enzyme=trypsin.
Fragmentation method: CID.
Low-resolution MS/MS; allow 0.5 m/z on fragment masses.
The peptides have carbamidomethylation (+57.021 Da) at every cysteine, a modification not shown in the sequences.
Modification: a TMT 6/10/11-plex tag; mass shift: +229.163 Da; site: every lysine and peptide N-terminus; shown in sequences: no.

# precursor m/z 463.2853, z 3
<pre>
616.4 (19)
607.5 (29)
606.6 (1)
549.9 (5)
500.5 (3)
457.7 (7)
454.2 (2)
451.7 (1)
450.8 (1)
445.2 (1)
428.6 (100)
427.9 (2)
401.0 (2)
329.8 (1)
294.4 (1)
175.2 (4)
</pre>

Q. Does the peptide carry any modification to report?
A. No, there is none to report.

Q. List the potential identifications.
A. KVNQAVDR, probability 0.99

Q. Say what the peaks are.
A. 607.5 b7(2+), 457.7 precursor-H2O(3+), 549.9 b6(2+), 175.2 y1, 500.5 b5(2+)